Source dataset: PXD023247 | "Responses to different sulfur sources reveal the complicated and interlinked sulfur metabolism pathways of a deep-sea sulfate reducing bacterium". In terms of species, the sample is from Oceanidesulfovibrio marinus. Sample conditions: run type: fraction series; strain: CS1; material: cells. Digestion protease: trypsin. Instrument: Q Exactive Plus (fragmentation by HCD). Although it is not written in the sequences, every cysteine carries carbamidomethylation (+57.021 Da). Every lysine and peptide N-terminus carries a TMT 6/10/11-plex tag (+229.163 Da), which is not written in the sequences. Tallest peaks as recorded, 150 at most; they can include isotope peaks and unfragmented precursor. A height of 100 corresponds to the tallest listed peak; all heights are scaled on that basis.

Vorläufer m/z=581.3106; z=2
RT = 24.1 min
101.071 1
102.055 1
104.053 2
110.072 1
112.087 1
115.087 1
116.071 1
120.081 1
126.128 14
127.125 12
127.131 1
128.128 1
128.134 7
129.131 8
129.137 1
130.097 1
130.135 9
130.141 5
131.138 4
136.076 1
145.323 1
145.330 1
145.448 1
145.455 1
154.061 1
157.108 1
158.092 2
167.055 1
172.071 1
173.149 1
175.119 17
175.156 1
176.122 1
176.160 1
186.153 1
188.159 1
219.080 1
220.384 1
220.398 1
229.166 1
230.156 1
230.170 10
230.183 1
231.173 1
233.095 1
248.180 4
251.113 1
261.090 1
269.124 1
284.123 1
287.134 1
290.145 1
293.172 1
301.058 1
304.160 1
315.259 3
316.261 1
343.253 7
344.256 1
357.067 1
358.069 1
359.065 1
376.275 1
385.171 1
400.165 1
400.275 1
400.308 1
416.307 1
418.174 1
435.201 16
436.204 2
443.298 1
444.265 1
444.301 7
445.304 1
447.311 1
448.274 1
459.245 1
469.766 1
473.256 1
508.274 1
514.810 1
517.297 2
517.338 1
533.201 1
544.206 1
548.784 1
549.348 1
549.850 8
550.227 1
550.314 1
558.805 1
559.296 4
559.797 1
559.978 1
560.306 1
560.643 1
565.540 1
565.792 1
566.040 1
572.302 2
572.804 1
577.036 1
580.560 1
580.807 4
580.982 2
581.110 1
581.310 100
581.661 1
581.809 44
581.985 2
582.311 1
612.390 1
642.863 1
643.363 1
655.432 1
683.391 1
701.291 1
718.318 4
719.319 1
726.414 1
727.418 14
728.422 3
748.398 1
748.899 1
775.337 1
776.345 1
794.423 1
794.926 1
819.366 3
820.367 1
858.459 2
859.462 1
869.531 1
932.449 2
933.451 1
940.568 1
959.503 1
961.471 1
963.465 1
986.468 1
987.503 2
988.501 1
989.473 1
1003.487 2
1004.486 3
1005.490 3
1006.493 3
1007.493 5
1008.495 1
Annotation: prec(2+) = 581.310, prec(2+)+i = 581.809, y1 = 175.119, y3 = 435.201, reporter = 126.128, b5 = 727.418, reporter = 127.125, tag ion = 230.170, reporter = 130.135, reporter = 129.131, b2 = 444.301, b1 = 343.253, reporter = 128.134, reporter = 130.141, reporter = 131.138, y6 = 718.318, b5+i = 728.422, y7 = 819.366, a1 = 315.259, y1-17 = 158.092, b7 = 987.503, y3+i = 436.204, b6 = 858.459, M immonium = 104.053, prec-18(2+) = 572.302, b4 = 612.390, y2-17 = 287.134, R-17 immonium = 112.087, int. PAD = 284.123, E immonium = 102.055, y7+i = 820.367, y6+i = 719.319, b7+i = 988.501, reporter = 127.131, y3-17 = 418.174, b2+i = 445.304, reporter = 128.128, a2 = 416.307, int. ME = 261.090, a7 = 959.503, prec-18(2+)+i = 572.804, y1+i = 176.122, b6+i = 859.462, y6-17 = 701.291, y2 = 304.160, y4-17 = 533.201, b1+i = 344.256, reporter = 129.137, y4 = 550.227, a1+i = 316.261, y1-18 = 157.108, tag ion+i = 231.173, int. ME-28 = 233.095, int. PADME = 544.206, prec(2+)+2i = 582.311, int. TPAD = 385.171
Assignment: LTPADMER, 99%
Formula: C46[13C]4H85N12[15N]O16S | Calculated monoisotopic mass: 1160.6062 Da | Mass error: +0.3 ppm | Share of listed intensity explained: 79% | Bond coverage: 6 of 7 | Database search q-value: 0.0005 | Protein match: AraC family transcriptional regulator (DQK91_18670, A0A6P1ZDI3) | Species: Oceanidesulfovibrio marinus | Neutral mass: 1160.607 Da